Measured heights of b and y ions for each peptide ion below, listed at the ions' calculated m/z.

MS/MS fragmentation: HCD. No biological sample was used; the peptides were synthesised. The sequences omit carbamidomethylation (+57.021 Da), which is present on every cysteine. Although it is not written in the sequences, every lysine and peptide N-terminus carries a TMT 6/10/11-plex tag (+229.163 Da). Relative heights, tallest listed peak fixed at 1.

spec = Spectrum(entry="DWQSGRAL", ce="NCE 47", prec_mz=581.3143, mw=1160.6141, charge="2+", data=[(132.102,0.200,"y1"),(203.139,0.120,"y2"),(316.180,0.020,"y6 2+"),(345.197,1.000,"b1"),(359.240,0.040,"y3"),(416.262,0.080,"y4"),(480.248,0.060,"b6 2+"),(503.294,0.350,"y5"),(515.767,0.010,"b7 2+"),(531.276,0.380,"b2"),(631.352,0.230,"y6"),(659.335,0.350,"b3"),(746.367,0.100,"b4"),(803.389,0.130,"b5"),(817.432,0.450,"y7")])

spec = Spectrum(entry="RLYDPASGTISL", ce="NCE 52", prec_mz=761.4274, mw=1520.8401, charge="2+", data=[(132.102,0.513,"y1"),(219.134,0.351,"y2"),(332.218,0.054,"y3"),(386.271,0.784,"b1"),(473.271,0.135,"b6 2+"),(499.355,0.135,"b2"),(516.787,0.054,"b7 2+"),(545.298,0.027,"b8 2+"),(662.419,0.270,"b3"),(777.446,1.000,"b4"),(945.536,0.027,"b6"),(1089.589,0.027,"b8")])

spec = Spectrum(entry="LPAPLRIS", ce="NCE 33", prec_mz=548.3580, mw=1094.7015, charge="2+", data=[(219.134,0.030,"y2"),(343.254,0.790,"b1"),(377.235,0.010,"y7 2+"),(439.295,0.510,"b6 2+"),(440.307,0.060,"b2"),(495.837,0.130,"b7 2+"),(511.344,0.250,"b3"),(585.372,0.060,"y5"),(656.409,0.020,"y6"),(721.481,0.050,"b5"),(753.462,1.000,"y7")])

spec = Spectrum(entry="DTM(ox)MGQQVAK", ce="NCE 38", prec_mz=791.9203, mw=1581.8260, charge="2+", data=[(345.197,0.860,"b1"),(376.276,0.900,"y1"),(446.245,0.410,"b2"),(447.313,1.000,"y2"),(546.381,0.480,"y3"),(593.280,0.130,"b3"),(674.440,0.390,"y4"),(724.321,0.100,"b4"),(781.342,0.060,"b5"),(802.498,0.070,"y5"),(859.520,0.550,"y6"),(909.401,0.130,"b6"),(990.560,0.200,"y7"),(1037.459,0.090,"b7"),(1136.528,0.080,"b8"),(1137.596,0.050,"y8"),(1207.565,0.050,"b9")])

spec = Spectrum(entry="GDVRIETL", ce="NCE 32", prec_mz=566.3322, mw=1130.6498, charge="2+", data=[(132.102,0.140,"y1"),(233.150,0.310,"y2"),(329.198,0.190,"b4 2+"),(385.740,0.210,"b5 2+"),(402.219,0.600,"b2"),(450.261,1.000,"b6 2+"),(500.785,0.500,"b7 2+"),(501.287,0.260,"b3"),(657.388,0.080,"b4"),(730.446,0.530,"y6"),(770.472,0.200,"b5"),(899.515,0.180,"b6")])

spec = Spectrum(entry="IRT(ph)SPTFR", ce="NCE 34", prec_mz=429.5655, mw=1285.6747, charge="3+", data=[(175.119,0.700,"y1"),(250.181,0.420,"b2 2+"),(260.648,0.190,"y4 2+"),(322.187,0.100,"y2"),(340.688,0.490,"b3 2+"),(343.254,0.120,"b1"),(384.204,0.050,"b4 2+"),(423.235,0.120,"y3"),(483.255,0.030,"b6 2+"),(520.288,1.000,"y4"),(607.320,0.630,"y5")])

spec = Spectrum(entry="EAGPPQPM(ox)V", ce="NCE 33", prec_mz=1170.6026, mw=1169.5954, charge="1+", data=[(265.122,0.010,"y2"),(359.213,0.200,"b1"),(362.174,0.280,"y3"),(430.250,0.250,"b2"),(487.271,0.410,"b3"),(584.324,0.310,"b4"),(587.286,0.030,"y5"),(681.377,0.050,"b5"),(684.339,0.310,"y6"),(741.360,0.050,"y7"),(809.435,1.000,"b6"),(812.397,0.020,"y8"),(906.488,0.020,"b7"),(1053.524,0.020,"b8")])

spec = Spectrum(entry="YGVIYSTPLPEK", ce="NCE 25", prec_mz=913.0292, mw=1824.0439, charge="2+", data=[(376.276,0.050,"y1"),(393.234,0.030,"b1"),(450.255,0.010,"b2"),(549.323,0.060,"b3"),(602.371,0.110,"y3"),(662.407,0.080,"b4"),(812.508,0.110,"y5"),(825.471,0.050,"b5"),(912.503,1.000,"b6"),(1000.588,0.040,"y7"),(1013.551,0.070,"b7"),(1163.651,0.070,"y8"),(1223.687,0.060,"b9"),(1276.735,0.040,"y9"),(1432.825,0.020,"y11"),(1449.783,0.020,"b11")])

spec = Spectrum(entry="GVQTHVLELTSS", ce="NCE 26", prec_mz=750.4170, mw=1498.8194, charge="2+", data=[(193.082,0.010,"y2"),(294.130,0.020,"y3"),(407.214,0.020,"y4"),(426.250,0.240,"b6 2+"),(482.793,0.220,"b7 2+"),(514.319,0.020,"b3"),(536.256,0.020,"y5"),(547.314,1.000,"b8 2+"),(603.856,0.530,"b9 2+"),(615.366,0.040,"b4"),(649.340,0.030,"y6"),(654.380,0.240,"b10 2+"),(697.896,0.080,"b11 2+"),(752.425,0.120,"b5"),(851.494,0.150,"b6"),(964.578,0.090,"b7"),(1093.620,0.060,"b8"),(1206.704,0.020,"b9")])